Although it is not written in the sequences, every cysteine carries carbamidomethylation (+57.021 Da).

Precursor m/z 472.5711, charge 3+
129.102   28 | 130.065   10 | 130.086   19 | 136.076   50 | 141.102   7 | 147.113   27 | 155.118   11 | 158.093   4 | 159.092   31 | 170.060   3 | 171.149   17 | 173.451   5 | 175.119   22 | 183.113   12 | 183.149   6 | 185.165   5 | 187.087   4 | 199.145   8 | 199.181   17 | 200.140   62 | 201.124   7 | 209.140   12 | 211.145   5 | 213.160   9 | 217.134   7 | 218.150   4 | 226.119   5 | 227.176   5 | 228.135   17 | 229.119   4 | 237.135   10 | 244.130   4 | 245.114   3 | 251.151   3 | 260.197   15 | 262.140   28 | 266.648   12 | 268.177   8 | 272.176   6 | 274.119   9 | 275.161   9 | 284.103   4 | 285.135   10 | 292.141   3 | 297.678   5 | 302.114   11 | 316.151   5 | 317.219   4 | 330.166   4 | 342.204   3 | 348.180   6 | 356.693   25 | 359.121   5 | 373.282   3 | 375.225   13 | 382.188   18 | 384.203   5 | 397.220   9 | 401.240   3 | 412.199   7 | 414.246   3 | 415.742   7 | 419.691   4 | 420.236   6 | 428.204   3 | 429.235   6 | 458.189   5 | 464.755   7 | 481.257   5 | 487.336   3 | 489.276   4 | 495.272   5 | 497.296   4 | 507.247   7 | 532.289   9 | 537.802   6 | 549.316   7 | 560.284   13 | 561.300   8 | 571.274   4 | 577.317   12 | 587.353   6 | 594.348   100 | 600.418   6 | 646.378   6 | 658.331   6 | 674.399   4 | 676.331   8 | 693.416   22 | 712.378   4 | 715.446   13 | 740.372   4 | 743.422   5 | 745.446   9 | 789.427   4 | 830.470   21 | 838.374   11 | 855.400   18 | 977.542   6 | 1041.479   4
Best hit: KREYYDWIDK - very strong, 99%
Mods: none
Formula: C66H94N16O19
Backbone bonds with an ion: 6 of 9
From protein: ADP-L-glycero-D-manno-heptose-6-epimerase (hldD, Q8RIA5)
Position in protein: 44-53
Precursor neutral mass: 1414.691 Da
Assigned peaks: 147.11: y1, 262.14: y2, 375.23: y3, 561.30: y4, 676.33: y5, 414.25: b3, 740.37: b5, 855.40: b6, 428.20: b6²⁺, 1041.48: b7, 129.10: y1-H2O, 130.09: y1-NH3, 244.13: y2-H2O, 245.11: y2-NH3, 268.18: b2-NH3, 397.22: b3-NH3, 560.28: b4-NH3, 838.37: b6-NH3, 419.69: b6-NH3²⁺, 712.38: a5, 136.08: immonium Y, 159.09: immonium W
Likely co-fragmented peptide: NILPFHVPGHKR [z=3] - 175.12: y1, 228.14: b2, 497.30: y4, 594.35: y5, 693.42: y6, 830.47: y7, 977.54: y8

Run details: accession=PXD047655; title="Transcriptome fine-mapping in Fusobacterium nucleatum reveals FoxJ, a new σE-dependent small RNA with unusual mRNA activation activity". Species of origin: Fusobacterium nucleatum subsp. nucleatum ATCC 23726. Conditions of this sample: strain: ATCC 23726; material: cells; genome: NZ_CP028109.1. The digest was prepared with trypsin. How were the spectra acquired? On Orbitrap Fusion, using HCD.